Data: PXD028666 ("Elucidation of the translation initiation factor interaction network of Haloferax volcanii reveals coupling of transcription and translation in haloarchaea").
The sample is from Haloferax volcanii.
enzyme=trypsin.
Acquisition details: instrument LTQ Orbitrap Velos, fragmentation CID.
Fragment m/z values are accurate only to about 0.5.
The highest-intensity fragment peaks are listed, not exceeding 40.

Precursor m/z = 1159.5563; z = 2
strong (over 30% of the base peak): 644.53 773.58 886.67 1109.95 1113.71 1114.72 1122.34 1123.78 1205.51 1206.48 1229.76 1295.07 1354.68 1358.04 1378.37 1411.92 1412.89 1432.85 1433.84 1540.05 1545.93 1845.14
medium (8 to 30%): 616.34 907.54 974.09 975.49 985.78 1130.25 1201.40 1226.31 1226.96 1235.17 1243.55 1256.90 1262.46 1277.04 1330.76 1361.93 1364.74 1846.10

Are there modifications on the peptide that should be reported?
Yes, it has acetylation on the N-terminus.

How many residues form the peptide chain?
21 residues long.

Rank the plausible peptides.
[Acetyl]-SQDNEYGAGQIQVLEGLEAVR
Confidence: probable

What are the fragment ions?
616.34 b5
644.53 y6
773.58 y7
886.67 y8
907.54 b8
985.78 y9
1113.71 y10
1114.72 y10 isotope
1205.51 b11
1206.48 b11 isotope
1226.96 y11
1354.68 y12
1411.92 y13
1412.89 y13 isotope
1432.85 b13
1433.84 b13 isotope
1540.05 y15
1545.93 b14
1845.14 b17
1846.10 b17 isotope

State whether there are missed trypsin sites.
No site was missed.

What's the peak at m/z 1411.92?
Identity of m/z 1411.92: y13 - the last 13 residues (GQIQVLEGLEAVR), charge 1+.